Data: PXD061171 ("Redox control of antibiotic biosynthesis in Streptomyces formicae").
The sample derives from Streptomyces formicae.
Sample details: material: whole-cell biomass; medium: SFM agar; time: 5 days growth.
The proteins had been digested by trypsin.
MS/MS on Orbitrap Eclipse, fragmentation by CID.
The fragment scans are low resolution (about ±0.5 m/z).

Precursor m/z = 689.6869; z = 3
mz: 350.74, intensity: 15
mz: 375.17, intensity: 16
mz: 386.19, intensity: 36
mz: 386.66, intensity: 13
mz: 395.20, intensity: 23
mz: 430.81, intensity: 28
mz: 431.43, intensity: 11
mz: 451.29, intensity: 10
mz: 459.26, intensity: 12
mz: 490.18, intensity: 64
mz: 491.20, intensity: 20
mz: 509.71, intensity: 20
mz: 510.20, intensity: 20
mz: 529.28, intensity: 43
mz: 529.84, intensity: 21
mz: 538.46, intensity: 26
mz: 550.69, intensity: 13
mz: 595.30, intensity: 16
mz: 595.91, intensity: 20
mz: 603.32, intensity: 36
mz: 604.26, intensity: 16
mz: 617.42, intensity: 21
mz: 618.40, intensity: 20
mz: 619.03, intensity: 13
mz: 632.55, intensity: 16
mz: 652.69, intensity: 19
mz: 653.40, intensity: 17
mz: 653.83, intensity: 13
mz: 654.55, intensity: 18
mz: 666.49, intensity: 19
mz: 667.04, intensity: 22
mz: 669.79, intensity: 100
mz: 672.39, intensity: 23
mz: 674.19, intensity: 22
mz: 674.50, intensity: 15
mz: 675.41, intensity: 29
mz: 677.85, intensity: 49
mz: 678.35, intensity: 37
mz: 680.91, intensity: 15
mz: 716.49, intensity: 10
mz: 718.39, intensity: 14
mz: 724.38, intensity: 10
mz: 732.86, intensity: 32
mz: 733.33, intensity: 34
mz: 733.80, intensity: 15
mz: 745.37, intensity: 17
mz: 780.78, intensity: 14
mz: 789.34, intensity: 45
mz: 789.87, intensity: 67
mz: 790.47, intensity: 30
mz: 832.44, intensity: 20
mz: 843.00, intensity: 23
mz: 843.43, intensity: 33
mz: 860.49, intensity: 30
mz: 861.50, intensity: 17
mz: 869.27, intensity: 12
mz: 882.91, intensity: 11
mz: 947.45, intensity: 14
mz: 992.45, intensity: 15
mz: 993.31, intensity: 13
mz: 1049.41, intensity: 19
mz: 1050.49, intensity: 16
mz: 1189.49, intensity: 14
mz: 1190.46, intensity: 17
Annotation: y(3)+ = 375.17, y(4)+ = 490.18, y(5)+ = 603.32, y(6)+ = 674.19, y(7)+ = 745.37, y(8)+ = 832.44, y(9)+ = 992.45, y(10)+ = 1049.41, y(14)++ = 675.41, b(3)+ = 617.42, b(4)+ = 718.39, b(6)+ = 860.49, b(9)++ = 538.46, b(13)++ = 733.33, b(14)++ = 789.87, b(16)++ = 882.91, b(17)++ = 947.45, y(12)-NH3+ = 1190.46, b(6)-NH3+ = 843.43, b(9)-H2O++ = 529.28, y(4)+ isotope = 491.20, b(6)+ isotope = 861.50, y(10)+ isotope = 1050.49
Suggested sequence: [TMTpro]-QAITAAGTGC[Carbamidomethyl]SAALDAER (prob. 99%)
Calculated mass: 2066.0387 Da; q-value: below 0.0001; Measured neutral mass: 2066.039 Da